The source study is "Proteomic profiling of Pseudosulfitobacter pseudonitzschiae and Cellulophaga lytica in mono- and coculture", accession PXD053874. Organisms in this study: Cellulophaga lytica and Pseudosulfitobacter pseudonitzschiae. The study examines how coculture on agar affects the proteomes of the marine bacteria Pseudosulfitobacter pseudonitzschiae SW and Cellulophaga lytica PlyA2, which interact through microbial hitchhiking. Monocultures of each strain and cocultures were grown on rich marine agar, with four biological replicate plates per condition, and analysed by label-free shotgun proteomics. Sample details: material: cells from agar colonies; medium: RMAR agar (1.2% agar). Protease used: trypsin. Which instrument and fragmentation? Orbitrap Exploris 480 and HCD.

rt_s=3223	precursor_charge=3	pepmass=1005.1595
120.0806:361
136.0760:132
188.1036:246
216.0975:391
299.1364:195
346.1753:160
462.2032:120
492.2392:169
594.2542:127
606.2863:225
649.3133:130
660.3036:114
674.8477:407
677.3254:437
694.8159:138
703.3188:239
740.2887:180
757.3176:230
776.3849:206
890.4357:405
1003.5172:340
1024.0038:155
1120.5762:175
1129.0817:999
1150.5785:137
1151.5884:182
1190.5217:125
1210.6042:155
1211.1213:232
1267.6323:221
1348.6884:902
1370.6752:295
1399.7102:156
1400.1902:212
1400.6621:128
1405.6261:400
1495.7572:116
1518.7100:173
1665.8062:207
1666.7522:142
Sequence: NTTYNYPISTLDLFPTFLNVANGNSSK with a sodium ion in place of a proton (+21.982 Da); the site is not settled
Certainty: 0.90
Alternatives: none close
Protein match: Arylsulfatase (Celly_0410, F0RIB9)
Residues: 325-351
Organism: Cellulophaga lytica
Observed mass: 3012.457 Da
Peak assignments: 120.08 (Imm-F), 136.08 (Imm-Y), 188.10 (a2+), 216.10 (b2+), 299.14 (b3-H2O+), 346.18 (int FPT), 462.20 (b4-H2O+), 492.24 (y5+), 594.25 (b5+), 606.29 (y6+), 649.31 (int PISTLD[+21.9819]), 660.30 (y7-NH3+), 674.85 (y13++), 677.33 (y7+), 740.29 (b6-NH3+), 757.32 (b6+), 776.38 (y8+), 890.44 (y9+), 1003.52 (y10+), 1024.00 (y19++), 1120.58 (y21-NH3++), 1129.08 (y21++), 1150.58 (y11+), 1151.59 (y11+ isotope), 1210.60 (y22++), 1267.63 (y23++), 1348.69 (y13+), 1405.63 (b12+), 1495.76 (y14+), 1518.71 (b13+)